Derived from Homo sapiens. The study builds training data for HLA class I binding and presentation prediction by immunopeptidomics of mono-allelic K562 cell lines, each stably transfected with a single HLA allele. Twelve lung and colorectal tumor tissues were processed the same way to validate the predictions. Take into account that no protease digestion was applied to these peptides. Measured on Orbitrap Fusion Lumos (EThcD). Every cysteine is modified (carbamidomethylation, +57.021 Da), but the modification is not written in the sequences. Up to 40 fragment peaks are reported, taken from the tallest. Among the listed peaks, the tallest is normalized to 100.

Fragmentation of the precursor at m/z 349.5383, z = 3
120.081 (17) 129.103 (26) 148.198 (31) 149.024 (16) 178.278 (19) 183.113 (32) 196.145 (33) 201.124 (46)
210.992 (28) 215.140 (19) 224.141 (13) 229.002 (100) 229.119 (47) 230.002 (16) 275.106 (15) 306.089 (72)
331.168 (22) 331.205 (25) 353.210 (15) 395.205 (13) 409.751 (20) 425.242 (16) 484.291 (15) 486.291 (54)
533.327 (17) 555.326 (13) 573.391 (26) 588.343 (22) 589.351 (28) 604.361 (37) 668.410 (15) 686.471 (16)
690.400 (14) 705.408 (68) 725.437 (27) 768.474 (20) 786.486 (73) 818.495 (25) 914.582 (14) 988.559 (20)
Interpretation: EVITAVRKM (prob. 99%)
Explained intensity: 39%
Cleavages seen: 6 of 8
Protein: Collagen alpha-3(VI) chain (COL6A3, P12111)
Residues: 507-515
Protein's organism: Homo sapiens
Measured neutral mass: 1045.593 Da
Order not shown by the fragments: E1-V2, V6-R7
Assigned peaks: a2 201.124, b2 229.119, y6++ 353.210, y7++ 409.751, b4-H2O 425.242, y4 533.327, z5 588.343, z5+H 589.351, y5 604.361, z6+H 690.400, y6 705.408, c7 786.486, y7 818.495, c8 914.582